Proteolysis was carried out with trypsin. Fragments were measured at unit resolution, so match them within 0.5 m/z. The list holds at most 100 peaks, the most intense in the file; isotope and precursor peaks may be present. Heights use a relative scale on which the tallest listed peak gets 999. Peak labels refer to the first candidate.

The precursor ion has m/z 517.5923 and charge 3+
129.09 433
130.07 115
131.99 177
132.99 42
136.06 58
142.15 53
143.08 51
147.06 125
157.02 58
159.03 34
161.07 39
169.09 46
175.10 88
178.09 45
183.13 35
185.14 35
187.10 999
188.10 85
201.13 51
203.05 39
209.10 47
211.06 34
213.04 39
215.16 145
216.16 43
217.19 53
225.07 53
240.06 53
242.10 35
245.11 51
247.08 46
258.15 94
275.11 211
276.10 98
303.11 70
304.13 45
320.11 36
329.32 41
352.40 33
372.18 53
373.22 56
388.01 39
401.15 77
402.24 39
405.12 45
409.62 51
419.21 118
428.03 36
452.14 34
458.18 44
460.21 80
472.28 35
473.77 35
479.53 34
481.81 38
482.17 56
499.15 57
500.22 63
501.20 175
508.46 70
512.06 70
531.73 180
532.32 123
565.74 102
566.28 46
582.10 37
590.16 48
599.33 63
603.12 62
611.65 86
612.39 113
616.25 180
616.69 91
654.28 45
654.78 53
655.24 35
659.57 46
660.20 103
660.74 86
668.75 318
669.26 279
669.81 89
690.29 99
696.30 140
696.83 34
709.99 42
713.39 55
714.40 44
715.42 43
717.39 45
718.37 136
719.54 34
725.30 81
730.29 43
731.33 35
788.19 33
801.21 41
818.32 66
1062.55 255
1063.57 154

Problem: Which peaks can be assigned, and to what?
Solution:
147.06: y1 +K
275.11: y2 +Q
460.21: y4 +NA
690.29: y6 +TE
818.32: y7 +K
1062.55: y9 +PF
531.73: y9^2
611.65: y10^2 +C(+57.02)
668.75: y11^2 +N
725.30: y12^2 +I
215.16: b2 +TI
129.09: y1-H2O
258.15: y2-NH3
187.10: a2
1063.57: y9+i

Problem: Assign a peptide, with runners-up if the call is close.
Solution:
* TINC(+57.02)PFKTENAQK - very strong